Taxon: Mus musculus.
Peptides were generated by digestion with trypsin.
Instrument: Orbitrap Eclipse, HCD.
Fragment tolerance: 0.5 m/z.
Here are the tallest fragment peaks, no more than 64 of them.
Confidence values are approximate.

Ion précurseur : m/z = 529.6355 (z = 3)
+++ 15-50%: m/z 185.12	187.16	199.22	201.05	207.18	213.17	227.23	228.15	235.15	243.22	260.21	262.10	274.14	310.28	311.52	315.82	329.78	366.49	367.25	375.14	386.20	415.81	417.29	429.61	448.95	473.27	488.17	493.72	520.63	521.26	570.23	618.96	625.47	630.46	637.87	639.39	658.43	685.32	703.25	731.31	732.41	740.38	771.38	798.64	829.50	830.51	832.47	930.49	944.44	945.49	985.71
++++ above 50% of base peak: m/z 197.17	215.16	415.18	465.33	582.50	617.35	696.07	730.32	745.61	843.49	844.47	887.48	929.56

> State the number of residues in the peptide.
Number of residues: 15.

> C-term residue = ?
Lysine, symbol K.

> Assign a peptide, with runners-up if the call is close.
PVVQPHPSGSLIIDK
Estimated confidence: 0.99

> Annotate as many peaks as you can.
ion	m/z
y13^2	696.07
y14^2 or y7	745.61
y11^2	582.50
y9	929.56
y9^2	465.33
b2	197.17
b10^2	493.72
y8	832.47
y2	262.10
y4	488.17
y9 13C	930.49
b5	521.26
b6	658.43
b6^2	329.78
y3	375.14